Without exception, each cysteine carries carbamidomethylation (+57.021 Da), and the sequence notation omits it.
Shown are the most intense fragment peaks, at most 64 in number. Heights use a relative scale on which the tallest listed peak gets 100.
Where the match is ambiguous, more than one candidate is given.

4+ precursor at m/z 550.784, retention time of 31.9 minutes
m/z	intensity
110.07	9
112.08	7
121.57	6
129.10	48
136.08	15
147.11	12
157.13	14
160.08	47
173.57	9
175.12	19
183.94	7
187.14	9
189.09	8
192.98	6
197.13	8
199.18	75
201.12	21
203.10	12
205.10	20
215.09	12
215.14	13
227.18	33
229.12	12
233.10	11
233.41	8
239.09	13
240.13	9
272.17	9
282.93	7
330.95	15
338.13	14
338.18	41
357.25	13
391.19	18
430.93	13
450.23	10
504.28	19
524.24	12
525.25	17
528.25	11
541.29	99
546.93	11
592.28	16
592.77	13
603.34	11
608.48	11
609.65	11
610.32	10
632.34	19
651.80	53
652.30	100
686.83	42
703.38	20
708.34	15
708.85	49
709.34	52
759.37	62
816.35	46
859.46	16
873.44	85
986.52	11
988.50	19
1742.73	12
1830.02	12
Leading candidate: RPIGKMTITEQKYEGEYR picked at isotope +1
Confidence in the match: 55%
Close rivals: RPIGKMTITEQ(deam)KYEGEYR, 35%
Deamidation and a 13C precursor both add about 1 Da.
Taxon: Homo sapiens
Observed mass: 2199.107 Da (M+1 peak)
Fragment matches under the best match:
175.12: y1
338.18: y2
524.24: y4
816.35: y6
651.80: y10^2+
708.34: y11^2+
528.25: y8-NH3^2+
592.77: y9-NH3^2+
136.08: Y immonium
652.30: y10^2+ M+1
708.85: y11^2+ M+1

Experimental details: The origin of the sample is Homo sapiens. Protein digestion was performed with trypsin. How were the ions fragmented? By HCD.